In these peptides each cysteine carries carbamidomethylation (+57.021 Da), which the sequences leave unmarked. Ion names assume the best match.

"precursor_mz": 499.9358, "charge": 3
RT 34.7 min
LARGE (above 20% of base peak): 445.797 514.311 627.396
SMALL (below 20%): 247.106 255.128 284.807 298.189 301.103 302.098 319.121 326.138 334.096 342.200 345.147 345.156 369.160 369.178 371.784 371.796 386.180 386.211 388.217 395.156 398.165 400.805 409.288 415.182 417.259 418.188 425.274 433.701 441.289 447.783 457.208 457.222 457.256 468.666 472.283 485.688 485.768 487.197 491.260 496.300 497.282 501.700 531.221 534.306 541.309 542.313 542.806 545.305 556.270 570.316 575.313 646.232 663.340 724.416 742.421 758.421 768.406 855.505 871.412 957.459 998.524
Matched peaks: {"y3": 417.259, "y4": 514.311, "y5": 627.396, "y6": 742.421, "y7": 855.505, "y8^2": 485.768, "y9^2": 542.313, "b3": 302.098, "b4": 415.182, "b8": 871.412, "y4-H2O": 496.300, "y4-NH3": 497.282, "y6-H2O": 724.416, "int(DII)": 342.200}
First choice: EGDIIDIDIPNRK
Probability: 99%
PTMs: none
Elemental formula: C64H108N18O23
Calculated monoisotopic mass: 1496.7835 Da
Intensity explained: 29%
Bonds covered: 8 of 12
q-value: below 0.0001
Species: Brucella abortus
Measured neutral mass: 1496.786 Da
Stretches of unproven order: E1-D3, N11-K13

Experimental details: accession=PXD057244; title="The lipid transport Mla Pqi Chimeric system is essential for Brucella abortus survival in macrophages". Sample species: Brucella abortus. Recorded for this sample: material: cell lysate; extract: Strep-tag affinity pull-down of MpcA (MagStrep XT beads). The digest was prepared with trypsin. Instrument | timsTOF Pro.